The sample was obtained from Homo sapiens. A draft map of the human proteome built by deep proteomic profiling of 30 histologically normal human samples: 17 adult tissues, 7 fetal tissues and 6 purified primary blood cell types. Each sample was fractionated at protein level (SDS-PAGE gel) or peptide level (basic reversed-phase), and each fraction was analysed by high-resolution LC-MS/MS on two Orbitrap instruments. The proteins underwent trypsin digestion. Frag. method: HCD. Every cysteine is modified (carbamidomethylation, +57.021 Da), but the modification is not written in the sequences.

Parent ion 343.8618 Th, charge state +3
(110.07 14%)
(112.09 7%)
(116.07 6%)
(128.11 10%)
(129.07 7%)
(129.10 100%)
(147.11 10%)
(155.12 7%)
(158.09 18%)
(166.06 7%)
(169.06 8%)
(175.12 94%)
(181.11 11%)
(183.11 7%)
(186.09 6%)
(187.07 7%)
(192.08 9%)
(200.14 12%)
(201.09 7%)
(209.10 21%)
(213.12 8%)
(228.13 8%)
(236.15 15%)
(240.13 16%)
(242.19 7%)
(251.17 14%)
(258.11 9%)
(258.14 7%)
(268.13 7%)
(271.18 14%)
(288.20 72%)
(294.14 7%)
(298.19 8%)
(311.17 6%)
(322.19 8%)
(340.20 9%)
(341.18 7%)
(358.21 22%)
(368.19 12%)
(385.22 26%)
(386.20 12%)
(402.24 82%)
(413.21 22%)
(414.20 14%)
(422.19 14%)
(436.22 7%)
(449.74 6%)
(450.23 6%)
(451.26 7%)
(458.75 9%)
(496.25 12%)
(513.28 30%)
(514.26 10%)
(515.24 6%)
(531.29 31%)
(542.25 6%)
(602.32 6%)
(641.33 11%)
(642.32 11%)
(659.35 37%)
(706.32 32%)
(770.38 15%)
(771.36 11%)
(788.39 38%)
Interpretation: LKEGAENLR - 0.70; alternatively IKEGAENLR - 0.25
Leucine and isoleucine cannot be told apart here.
Neutral mass: 1028.564 Da
Peak identities under the best match:
imm. R-NH3: 112.09
GA internal: 129.07
y1-NH3: 158.09
EG-H2O internal: 169.06
y1: 175.12
EG internal: 187.07
NL-CO internal: 200.14
AE internal: 201.09
NL internal: 228.13
KE-H2O internal: 240.13
b2: 242.19
EGA internal: 258.11
KE internal: 258.14
y2-NH3: 271.18
y2: 288.20
y3-NH3: 385.22
KEGA internal: 386.20
y3: 402.24
y8-H2O^2+: 449.74
y8-NH3^2+: 450.23
y8^2+: 458.75
y4-H2O: 513.28
y4-NH3: 514.26
y4: 531.29
y5: 602.32
y6-H2O: 641.33
y6-NH3: 642.32
y6: 659.35
y7-H2O: 770.38
y7-NH3: 771.36
y7: 788.39